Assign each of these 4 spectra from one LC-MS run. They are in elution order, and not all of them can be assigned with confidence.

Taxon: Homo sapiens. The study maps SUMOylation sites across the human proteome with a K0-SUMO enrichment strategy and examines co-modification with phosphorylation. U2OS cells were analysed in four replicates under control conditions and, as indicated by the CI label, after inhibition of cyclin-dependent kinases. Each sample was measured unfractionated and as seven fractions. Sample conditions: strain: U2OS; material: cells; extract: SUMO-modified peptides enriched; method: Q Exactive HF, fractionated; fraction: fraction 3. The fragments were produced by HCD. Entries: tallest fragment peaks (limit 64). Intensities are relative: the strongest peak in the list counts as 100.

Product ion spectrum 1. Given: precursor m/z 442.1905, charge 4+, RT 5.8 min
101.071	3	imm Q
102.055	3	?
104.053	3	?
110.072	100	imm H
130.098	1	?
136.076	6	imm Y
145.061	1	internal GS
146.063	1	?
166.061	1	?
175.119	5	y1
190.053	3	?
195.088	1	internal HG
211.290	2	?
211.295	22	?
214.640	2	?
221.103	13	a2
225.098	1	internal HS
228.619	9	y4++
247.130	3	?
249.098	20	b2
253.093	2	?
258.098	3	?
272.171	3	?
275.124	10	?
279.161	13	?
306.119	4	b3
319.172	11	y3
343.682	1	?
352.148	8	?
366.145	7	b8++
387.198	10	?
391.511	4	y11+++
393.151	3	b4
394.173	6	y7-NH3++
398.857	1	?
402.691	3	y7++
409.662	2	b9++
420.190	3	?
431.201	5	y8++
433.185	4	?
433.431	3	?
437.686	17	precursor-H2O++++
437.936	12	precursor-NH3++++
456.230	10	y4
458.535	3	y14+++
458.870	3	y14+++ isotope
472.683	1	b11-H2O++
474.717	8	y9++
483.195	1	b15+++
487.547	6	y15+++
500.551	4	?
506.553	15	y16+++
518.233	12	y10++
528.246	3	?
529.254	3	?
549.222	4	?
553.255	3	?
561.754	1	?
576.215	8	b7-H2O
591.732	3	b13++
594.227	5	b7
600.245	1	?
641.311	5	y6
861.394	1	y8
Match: [-17.0265]-QHGSGSGHSSGYGQHGSR
Certainty: near certain
Protein's organism: Homo sapiens
Order not shown by the fragments: Q1-H2, G5-G7, G16-S17

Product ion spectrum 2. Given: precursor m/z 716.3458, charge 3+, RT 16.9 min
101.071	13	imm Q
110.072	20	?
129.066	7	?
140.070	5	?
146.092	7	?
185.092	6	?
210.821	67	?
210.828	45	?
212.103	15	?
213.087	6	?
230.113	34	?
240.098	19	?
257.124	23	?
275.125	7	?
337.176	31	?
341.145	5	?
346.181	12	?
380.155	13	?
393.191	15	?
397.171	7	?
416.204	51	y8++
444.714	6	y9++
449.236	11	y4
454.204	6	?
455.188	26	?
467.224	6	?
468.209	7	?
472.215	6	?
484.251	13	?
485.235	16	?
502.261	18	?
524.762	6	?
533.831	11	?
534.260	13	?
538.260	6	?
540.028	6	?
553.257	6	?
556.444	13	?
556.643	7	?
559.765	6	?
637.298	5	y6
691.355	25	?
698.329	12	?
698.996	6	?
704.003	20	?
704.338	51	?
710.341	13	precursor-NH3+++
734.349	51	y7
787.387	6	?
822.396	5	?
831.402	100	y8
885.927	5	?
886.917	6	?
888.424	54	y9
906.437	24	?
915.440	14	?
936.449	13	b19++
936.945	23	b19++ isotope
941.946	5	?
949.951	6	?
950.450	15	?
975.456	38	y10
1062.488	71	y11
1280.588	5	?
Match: DLSRQTSPAKSSGPPGMSSQK with an M+1 precursor
Certainty: toss-up
Lower-ranked matches: DLSRQ[+0.9840]TSPAKSSGPPGMSSQK [toss-up]
Deamidation and a 13C precursor both add about 1 Da.
Protein's organism: Homo sapiens

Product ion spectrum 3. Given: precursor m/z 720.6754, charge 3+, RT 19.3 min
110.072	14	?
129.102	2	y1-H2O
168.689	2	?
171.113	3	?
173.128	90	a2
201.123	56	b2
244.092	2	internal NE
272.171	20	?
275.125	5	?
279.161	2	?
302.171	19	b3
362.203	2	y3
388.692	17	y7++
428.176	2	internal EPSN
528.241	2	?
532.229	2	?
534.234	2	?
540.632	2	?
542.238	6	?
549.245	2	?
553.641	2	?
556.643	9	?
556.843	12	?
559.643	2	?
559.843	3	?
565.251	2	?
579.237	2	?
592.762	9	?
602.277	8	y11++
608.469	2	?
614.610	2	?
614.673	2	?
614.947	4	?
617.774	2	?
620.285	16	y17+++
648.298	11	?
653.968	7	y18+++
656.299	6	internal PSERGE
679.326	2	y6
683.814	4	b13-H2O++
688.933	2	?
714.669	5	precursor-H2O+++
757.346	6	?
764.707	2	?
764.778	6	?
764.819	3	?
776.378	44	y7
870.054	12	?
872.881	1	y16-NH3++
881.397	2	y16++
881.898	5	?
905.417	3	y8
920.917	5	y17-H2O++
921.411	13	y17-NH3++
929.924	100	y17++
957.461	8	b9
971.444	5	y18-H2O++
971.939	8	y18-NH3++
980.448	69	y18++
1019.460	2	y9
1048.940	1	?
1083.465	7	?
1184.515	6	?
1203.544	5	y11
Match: SITPSERGEPSNEPSTETNK
Certainty: very likely
Protein's organism: Homo sapiens
Order not shown by the fragments: S1-I2, S5-E9, P10-S11, S15-E17, T18-K20

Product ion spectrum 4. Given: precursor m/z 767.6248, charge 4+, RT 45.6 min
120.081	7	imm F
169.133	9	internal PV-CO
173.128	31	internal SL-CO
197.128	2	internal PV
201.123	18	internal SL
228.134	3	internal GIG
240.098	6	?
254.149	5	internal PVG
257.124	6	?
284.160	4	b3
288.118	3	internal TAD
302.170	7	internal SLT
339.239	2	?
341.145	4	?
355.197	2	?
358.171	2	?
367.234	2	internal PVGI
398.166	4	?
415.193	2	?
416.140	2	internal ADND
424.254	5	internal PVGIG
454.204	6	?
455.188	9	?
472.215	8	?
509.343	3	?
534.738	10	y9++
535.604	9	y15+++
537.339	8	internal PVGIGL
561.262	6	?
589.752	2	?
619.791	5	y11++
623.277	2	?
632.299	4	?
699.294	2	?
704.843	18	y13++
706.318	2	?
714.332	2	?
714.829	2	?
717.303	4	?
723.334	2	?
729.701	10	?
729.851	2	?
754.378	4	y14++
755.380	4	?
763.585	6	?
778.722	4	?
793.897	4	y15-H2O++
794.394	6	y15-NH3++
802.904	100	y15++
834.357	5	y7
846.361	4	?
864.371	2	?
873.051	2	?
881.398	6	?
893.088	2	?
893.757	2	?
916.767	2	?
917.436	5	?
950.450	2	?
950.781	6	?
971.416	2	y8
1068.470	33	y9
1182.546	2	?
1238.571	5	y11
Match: [+42.0106]-AVATSSLTADNDFKPVGIGLPHSENNQDK
Certainty: very likely
Protein's organism: Homo sapiens
Order not shown by the fragments: A1-A3, T4-K14, G17-I18, G19-L20, S23-K29